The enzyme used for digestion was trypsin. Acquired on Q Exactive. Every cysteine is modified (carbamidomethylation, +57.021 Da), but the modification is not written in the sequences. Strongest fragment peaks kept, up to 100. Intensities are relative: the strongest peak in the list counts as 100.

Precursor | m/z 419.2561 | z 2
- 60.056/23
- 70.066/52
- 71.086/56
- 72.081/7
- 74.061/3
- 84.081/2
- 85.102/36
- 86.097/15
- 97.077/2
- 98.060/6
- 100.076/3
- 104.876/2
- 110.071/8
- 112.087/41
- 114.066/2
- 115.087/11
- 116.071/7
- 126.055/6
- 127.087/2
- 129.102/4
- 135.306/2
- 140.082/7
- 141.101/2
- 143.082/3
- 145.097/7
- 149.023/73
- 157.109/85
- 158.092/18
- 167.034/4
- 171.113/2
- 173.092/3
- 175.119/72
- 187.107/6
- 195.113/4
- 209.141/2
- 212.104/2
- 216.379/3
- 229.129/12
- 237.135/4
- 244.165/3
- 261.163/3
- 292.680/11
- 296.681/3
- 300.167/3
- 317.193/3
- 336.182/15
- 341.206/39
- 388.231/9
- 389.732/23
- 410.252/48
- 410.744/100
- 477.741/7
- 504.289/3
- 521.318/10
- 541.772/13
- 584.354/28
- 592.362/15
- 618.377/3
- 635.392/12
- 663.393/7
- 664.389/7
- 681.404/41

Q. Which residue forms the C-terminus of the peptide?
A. That is arginine (R).

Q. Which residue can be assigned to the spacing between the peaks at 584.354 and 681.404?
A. Spacing 97.050 -> proline (P), residue mass 97.053.

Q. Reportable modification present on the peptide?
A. No, none.

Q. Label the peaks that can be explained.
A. 70.066 is Imm-P; 72.081 is Imm-V; 112.087 is Imm-R-NH3; 115.087 is int AA-CO; 143.082 is int AA; 157.109 is y1-H2O; 158.092 is y1-NH3; 171.113 is int VA; 175.119 is y1; 195.113 is int PP; 229.129 is y2-NH3; 237.135 is b2-NH3; 261.163 is b5++; 292.680 is y6++; 296.681 is b6++; 300.167 is y3-NH3; 317.193 is y3; 341.206 is y7++; 388.231 is y4; 410.252 is precursor-H2O++; 410.744 is precursor-NH3++; 504.289 is b5-NH3; 521.318 is b5; 584.354 is y6; 592.362 is b6; 663.393 is b7; 681.404 is y7

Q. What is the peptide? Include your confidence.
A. RPPVAAAR - 99%

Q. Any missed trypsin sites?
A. No.

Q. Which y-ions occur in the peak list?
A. y1, y3, y4, y6 and y7.